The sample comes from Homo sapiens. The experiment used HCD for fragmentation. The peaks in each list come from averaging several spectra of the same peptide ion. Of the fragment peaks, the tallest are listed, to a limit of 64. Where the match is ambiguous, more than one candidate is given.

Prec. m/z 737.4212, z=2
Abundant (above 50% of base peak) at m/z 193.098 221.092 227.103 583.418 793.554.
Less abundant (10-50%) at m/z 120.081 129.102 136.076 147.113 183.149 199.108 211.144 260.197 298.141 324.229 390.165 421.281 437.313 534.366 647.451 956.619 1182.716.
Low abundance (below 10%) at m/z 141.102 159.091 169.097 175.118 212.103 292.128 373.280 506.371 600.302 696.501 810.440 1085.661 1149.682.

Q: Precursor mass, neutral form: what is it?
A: M = (m/z − 1.00728) × 2 = 1472.828 Da.

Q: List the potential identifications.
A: GYAPEYPLPLIIK
Conf.: confident

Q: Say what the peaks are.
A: 129.102 y1-H2O | 136.076 imm(Y) | 141.102 int AP-CO | 147.113 y1 | 169.097 int AP | 183.149 int PL-CO | 193.098 a2 | 199.108 int PE-CO | 211.144 int PL | 221.092 b2 | 227.103 int PE | 260.197 y2 | 292.128 b3 | 298.141 int APE | 324.229 int LPL | 373.280 y3 | 390.165 int PEY | 421.281 int PLPL | 437.313 int LPLI | 534.366 int PLPLI | 583.418 y5 | 600.302 int PEYPL | 647.451 int PLPLII | 696.501 y6 | 793.554 y7 | 956.619 y8 | 1085.661 y9 | 1182.716 y10

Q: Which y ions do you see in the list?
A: y1, y2, y3, y5, y6, y7, y8, y9 and y10.

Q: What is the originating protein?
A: Desmocollin-1 (DSC1, Q08554), residues 219 to 231.

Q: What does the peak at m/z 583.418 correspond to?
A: m/z: 583.418 | Ion: y5 | Description: the last 5 residues (PLIIK), charge 1+